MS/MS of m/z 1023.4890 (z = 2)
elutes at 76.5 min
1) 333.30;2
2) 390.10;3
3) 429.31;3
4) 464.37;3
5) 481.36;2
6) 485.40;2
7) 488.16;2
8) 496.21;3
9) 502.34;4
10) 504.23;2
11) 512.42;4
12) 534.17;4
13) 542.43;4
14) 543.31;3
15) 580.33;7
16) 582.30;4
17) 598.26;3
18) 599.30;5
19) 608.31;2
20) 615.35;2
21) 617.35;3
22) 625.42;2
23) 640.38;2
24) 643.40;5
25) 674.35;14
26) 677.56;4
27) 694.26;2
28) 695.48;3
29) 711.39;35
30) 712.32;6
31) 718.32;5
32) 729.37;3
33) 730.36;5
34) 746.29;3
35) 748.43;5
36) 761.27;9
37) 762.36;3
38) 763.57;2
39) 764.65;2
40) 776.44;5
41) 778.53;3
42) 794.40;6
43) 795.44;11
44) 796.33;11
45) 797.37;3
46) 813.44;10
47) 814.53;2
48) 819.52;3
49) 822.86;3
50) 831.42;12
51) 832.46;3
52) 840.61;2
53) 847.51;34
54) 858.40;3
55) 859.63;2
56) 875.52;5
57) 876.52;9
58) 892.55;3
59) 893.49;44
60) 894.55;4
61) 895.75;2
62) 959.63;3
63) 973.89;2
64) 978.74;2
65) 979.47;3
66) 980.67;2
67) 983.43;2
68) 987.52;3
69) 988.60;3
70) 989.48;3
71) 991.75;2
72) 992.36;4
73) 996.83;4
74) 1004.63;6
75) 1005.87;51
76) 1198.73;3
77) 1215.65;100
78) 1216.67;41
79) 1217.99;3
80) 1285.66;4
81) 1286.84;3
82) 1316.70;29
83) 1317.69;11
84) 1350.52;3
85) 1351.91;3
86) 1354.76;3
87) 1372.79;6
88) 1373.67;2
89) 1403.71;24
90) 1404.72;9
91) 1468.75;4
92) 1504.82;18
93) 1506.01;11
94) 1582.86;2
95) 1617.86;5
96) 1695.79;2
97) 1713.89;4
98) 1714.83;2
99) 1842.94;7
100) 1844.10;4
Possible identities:
- GELEITSTPNQDSPLMEGK, firm
Elemental formula: C85H140N22O34S | Monoisotopic mass: 2044.9623 Da | Precursor error: +0.6 ppm | Explained intensity: 50% | Bond coverage: 11 of 18 | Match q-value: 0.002 | Source protein: Superoxide dismutase (HNR31_000242, A0A7W0BXE2) | Precursor neutral mass: 2044.963 Da | Specificity: one end was not made by the enzyme | Residues the ladder does not order: G1-E4, P9-N10, P14-L15, E17-K19
Annotated peaks: y3 = 333.30, b4 = 429.31, y4 = 464.37, b5 = 542.43, a6 = 615.35, b6-H2O = 625.42, b6 = 643.40, y6 = 674.35, b7 = 730.36, y7 = 761.27, y7 13C = 762.36, b8-H2O = 813.44, b8-H2O 13C = 814.53, b8 = 831.42, b8 13C = 832.46, y8-H2O = 858.40, y8 = 876.52, y9-NH3 = 987.52, y9 = 1004.63, y11 = 1215.65, y11 13C = 1216.67, b12 = 1285.66, b12 13C = 1286.84, y12 = 1316.70, y12 13C = 1317.69, b13-H2O = 1354.76, b13 = 1372.79, b13 13C = 1373.67, y13 = 1403.71, y13 13C = 1404.72, y14 = 1504.82, y14 13C = 1506.01, b15 = 1582.86, y15 = 1617.86, b16-H2O = 1695.79, b16 = 1713.89, b16 13C = 1714.83

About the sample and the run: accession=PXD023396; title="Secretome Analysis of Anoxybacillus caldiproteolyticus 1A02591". Species sampled: Thermaerobacillus caldiproteolyticus. Conditions of this sample: strain: 1A02591; material: culture supernatant (secretome); medium: casein medium (0.3% casein, 0.2% yeast extract, artificial seawater, pH 7.5); time: 12 h growth at 55°C; extract: TCA/acetone precipitated proteins, trypsin digest; genome: JAEILW000000000. Proteins were proteolysed with trypsin. Instrument: LTQ Orbitrap Elite (fragmentation by CID). Fragments were measured at unit resolution, so match them within 0.5 m/z.